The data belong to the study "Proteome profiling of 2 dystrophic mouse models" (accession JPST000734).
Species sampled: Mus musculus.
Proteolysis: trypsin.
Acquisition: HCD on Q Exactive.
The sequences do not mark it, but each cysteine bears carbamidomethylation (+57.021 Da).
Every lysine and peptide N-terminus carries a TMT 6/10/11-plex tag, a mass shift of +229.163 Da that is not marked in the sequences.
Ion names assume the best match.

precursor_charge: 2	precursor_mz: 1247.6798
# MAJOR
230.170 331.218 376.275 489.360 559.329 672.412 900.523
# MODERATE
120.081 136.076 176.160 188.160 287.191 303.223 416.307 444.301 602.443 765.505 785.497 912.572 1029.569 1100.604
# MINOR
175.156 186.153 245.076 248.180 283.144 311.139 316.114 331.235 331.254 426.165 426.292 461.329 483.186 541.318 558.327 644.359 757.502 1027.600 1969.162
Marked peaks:
ion	m/z
y(1)	376.275
y(2)	489.360
y(3)	602.443
y(4)	765.505
y(5)	912.572
y(6)	1027.600
b(1)	331.218
b(2)	444.301
b(3)	559.329
b(4)	672.412
b(5)	785.497
b(6)	900.523
b(7)	1029.569
b(8)	1100.604
b(2)-H2O	426.292
b(3)-H2O	541.318
a(1)	303.223
a(2)	416.307
a(5)	757.502
internal DE	245.076
internal FY-CO	283.144
internal FY	311.139
internal DEA	316.114
internal DFY	426.165
internal YGFD	483.186
F immonium	120.081
Y immonium	136.076
cleaved tag	230.170
Interpretation: TLDLIDEAYGFDFYILK (near certain, 99%)
Modifications: only the fixed ones
Formula: C114[13C]8H182N20[15N]2O33
Share of listed intensity explained: 92%
Bond coverage: 14 of 16
Protein match: Large ribosomal subunit protein bL28m (Mrpl28, Q9D1B9)
Position in protein: 131-147